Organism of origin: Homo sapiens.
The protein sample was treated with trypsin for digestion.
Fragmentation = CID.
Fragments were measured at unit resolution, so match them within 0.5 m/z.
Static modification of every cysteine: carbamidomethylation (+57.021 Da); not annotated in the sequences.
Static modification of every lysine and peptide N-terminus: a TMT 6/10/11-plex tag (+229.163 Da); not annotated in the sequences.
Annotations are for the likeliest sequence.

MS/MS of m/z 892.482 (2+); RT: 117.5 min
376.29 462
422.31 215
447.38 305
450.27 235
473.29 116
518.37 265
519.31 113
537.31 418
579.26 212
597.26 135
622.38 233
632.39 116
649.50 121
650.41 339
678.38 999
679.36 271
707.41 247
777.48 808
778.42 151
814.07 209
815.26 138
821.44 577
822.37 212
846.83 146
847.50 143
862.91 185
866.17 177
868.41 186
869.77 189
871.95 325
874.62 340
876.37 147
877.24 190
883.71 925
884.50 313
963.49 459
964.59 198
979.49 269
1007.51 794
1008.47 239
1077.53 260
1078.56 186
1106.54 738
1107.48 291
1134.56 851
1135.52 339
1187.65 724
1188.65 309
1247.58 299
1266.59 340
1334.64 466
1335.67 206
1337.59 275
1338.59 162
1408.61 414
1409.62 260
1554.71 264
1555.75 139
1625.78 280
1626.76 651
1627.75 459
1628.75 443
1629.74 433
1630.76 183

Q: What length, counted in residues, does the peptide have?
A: The peptide has 12 residues.

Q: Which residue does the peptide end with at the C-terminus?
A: K, that is, lysine.

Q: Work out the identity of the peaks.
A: [(376.29, "y1 +K"), (447.38, "y2 +A"), (518.37, "y3 +A"), (678.38, "y4 +C"), (777.48, "y5 +V"), (963.49, "y6 +W"), (1077.53, "y7 +N"), (1134.56, "y8 +G"), (1247.58, "y9 +L"), (1334.64, "y10 +S"), (450.27, "b2 +GY"), (537.31, "b3 +S"), (650.41, "b4 +L"), (707.41, "b5 +G"), (821.44, "b6 +N"), (1007.51, "b7 +W"), (1106.54, "b8 +V"), (1266.59, "b9 +C"), (1337.59, "b10 +A"), (1408.61, "b11 +A"), (632.39, "b4-H2O"), (422.31, "a2"), (622.38, "a4"), (979.49, "a7"), (883.71, "precursor-H2O²⁺"), (778.42, "y5 M+1"), (822.37, "b6 M+1"), (964.59, "y6 M+1"), (1008.47, "b7 M+1"), (1078.56, "y7 M+1"), (1107.48, "b8 M+1"), (1135.52, "y8 M+1"), (1335.67, "y10 M+1"), (1338.59, "b10 M+1"), (1409.62, "b11 M+1")]

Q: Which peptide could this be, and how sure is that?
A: GYSLGNWVCAAK [very high, 99%]

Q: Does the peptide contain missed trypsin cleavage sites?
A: No missed cleavages.

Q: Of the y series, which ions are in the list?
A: y1, y2, y3, y4, y5, y6, y7, y8, y9 and y10.

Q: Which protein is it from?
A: Lysozyme C (LYZ, P00698, Gallus gallus), residues 40 to 51.

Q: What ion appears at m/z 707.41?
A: For m/z 707.41, the assignment is b5: the first 5 residues (GYSLG), charge 1+.